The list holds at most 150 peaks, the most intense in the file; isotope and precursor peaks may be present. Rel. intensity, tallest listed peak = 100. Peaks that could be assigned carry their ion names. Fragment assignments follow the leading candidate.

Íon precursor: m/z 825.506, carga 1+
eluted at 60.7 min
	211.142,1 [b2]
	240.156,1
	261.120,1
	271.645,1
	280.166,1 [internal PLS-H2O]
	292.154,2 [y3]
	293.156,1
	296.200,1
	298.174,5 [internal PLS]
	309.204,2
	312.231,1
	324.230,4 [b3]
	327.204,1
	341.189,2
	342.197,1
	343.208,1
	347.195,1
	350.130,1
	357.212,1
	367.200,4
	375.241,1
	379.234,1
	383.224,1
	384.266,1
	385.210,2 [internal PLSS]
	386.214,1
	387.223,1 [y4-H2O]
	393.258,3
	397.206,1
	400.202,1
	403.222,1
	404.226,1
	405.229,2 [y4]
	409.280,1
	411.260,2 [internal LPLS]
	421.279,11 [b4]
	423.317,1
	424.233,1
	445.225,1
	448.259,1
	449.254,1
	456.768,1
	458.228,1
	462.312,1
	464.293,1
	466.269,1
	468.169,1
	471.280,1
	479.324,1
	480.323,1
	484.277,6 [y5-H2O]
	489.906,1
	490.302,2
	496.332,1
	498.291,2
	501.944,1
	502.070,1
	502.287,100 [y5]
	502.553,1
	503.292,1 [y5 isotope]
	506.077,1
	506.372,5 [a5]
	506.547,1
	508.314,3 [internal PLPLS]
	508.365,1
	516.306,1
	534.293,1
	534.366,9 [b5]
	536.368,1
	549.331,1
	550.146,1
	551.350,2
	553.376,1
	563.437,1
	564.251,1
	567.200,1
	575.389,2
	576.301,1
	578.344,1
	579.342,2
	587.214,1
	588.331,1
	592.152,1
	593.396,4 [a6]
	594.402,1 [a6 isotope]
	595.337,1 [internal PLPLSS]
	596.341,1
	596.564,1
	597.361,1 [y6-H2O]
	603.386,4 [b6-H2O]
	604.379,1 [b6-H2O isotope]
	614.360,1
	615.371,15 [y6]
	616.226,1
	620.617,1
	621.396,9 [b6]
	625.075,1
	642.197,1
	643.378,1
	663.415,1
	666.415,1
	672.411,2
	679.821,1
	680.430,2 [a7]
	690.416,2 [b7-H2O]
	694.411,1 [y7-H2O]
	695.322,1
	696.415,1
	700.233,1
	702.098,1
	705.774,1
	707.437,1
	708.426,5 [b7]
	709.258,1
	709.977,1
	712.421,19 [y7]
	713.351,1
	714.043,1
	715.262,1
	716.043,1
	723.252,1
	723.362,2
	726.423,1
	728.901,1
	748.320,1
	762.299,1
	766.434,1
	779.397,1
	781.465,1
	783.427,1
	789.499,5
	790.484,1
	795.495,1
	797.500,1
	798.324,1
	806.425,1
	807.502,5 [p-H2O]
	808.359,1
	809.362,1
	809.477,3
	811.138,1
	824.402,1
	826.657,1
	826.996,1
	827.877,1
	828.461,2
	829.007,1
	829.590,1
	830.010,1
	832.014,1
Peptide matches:
* LPLPLSSV (near certain, 99%)
Modified residues: none | Molecular formula: C39H68N8O11 | Monoisotopic mass: 824.5008 Da | Explained intensity: 68% | Bonds covered: 7 of 7 | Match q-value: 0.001 | Source protein: Epsin-3 (EPN3, Q9H201) | Residues: 579-586 | Species: Homo sapiens

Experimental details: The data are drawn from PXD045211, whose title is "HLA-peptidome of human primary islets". Species sampled: Homo sapiens. Recorded for this sample: material: pancreatic islets; clinical group: non-diabetic donor; treatment: none (untreated); extract: HLA class I-bound peptides (W6/32 immunoprecipitation). The spectra come from peptides that were not subjected to protease digestion. Instrument for these spectra: timsTOF SCP.